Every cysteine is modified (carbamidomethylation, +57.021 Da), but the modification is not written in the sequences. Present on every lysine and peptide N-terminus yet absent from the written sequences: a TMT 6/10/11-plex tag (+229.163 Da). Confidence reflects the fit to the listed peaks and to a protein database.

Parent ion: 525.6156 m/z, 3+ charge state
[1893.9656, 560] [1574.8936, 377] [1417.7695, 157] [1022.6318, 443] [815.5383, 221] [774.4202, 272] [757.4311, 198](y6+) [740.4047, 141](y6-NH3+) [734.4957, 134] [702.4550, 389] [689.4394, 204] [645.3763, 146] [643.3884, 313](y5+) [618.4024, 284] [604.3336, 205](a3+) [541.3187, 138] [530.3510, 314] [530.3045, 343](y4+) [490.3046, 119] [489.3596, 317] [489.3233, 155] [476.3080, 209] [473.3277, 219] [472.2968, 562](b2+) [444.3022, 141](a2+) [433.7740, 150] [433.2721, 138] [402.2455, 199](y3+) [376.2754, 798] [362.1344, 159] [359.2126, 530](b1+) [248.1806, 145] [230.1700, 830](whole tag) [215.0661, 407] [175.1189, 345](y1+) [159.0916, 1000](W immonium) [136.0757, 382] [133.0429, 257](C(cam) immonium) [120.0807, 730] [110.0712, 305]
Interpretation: EICWNLQNIR [high, 99%]
Elemental formula: C66[13C]4H112N19[15N]O19S
Precursor mass error: +0.8 ppm
Backbone bonds with an ion: 7 of 9
Source protein: Serrate RNA effector molecule homolog (SRRT, Q9BXP5)
Taxon: Homo sapiens

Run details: organism=Homo sapiens. Experimental condition: material: esophageal biopsy; multiplexed: Barrett's esophagus, paired adjacent normal and non-Barrett's control biopsies. Proteolysis was carried out with trypsin. The measurements were made on Q Exactive HF-X. Charge deconvolution was applied to those fragments whose charge was readable.